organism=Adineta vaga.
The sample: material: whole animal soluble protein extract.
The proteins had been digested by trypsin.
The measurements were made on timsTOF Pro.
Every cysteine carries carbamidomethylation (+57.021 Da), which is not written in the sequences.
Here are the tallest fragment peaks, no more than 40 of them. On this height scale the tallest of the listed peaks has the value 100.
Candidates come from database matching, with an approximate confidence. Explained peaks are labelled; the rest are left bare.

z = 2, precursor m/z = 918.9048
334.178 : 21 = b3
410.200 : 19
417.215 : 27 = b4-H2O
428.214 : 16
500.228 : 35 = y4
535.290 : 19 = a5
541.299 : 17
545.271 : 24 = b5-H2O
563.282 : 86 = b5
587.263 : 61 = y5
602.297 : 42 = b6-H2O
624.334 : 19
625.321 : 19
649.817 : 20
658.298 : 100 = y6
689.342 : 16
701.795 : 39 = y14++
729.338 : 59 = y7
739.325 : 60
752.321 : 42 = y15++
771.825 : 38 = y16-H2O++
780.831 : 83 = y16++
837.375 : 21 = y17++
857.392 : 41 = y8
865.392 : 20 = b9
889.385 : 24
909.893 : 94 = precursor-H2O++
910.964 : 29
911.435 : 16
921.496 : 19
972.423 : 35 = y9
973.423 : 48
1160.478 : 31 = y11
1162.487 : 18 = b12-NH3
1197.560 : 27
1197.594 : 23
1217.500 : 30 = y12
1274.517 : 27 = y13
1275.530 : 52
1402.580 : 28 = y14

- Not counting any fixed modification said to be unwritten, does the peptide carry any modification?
  No reportable modification.

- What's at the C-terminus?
  Histidine (H).

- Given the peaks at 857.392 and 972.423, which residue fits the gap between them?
  gap=115.031; residue=aspartate (D); residue mass=115.027

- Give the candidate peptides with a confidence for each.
  YIGTQGGGMDQAASCLAH [99%]

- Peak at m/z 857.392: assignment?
  The ion y8 gives the peak at m/z 857.392; it corresponds to the last 8 residues (QAASCLAH), charge 1+.